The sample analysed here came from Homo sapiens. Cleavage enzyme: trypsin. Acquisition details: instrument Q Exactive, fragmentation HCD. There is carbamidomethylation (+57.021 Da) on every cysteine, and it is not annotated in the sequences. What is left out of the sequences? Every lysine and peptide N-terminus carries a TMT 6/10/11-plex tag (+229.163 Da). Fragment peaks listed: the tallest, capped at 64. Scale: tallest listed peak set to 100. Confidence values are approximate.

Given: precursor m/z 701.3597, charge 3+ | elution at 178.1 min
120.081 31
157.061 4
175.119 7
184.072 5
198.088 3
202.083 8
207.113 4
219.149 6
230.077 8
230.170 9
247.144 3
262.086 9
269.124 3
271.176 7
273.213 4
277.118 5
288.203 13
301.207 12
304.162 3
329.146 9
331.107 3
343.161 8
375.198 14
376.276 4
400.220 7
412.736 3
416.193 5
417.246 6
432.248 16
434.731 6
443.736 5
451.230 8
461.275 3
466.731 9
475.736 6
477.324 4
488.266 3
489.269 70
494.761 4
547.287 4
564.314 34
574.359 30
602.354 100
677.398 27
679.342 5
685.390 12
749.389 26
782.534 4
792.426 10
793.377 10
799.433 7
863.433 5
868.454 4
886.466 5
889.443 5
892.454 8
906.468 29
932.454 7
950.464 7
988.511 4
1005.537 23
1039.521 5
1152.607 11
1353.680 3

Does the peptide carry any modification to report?
Affirmative: oxidation on M5.

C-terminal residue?
L/I = leucine or isoleucine.

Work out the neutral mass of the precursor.
Neutral mass = 3 × (m/z − 1.00728) = 2101.057 Da.

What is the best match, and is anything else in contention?
  AMGIM(ox)NSFVNDIFERI (confidence 99%)

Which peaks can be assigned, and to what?
120.081 (immonium F); 184.072 (int NS-H2O); 202.083 (int NS); 219.149 (int FV-CO); 230.077 (int ND); 230.170 (cleaved tag); 247.144 (int FV); 262.086 (int M(ox)N); 271.176 (y2-NH3); 273.213 (a1); 277.118 (int FE); 288.203 (y2); 301.207 (b1); 329.146 (int VND); 343.161 (int NDI); 400.220 (y3-NH3); 417.246 (y3); 432.248 (b2); 461.275 (a3); 489.269 (b3); 494.761 (y8-NH3 2+); 547.287 (y4-NH3); 564.314 (y4); 574.359 (a4); 602.354 (b4); 677.398 (y5); 685.390 (b5-CH4SO); 749.389 (b5); 792.426 (y6); 799.433 (b6-CH4SO); 863.433 (b6); 886.466 (b7-CH4SO); 889.443 (y7-NH3); 906.468 (y7); 932.454 (b7-H2O); 950.464 (b7); 988.511 (y8-NH3); 1005.537 (y8); 1152.607 (y9); 1353.680 (y11)

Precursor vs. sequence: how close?
The calculated m/z comes out at 701.3586, for an error of +1.6 ppm.

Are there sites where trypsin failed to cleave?
Missed cleavage count: 1; located after R15.

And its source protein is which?
Histone H2B type 3-B (H2BC26, Q8N257), residues 59 to 74; number of other genes with the same peptide: 13.

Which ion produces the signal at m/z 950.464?
The m/z 950.464 peak is b7, meaning the first 7 residues (AMGIMNS), charge 1+.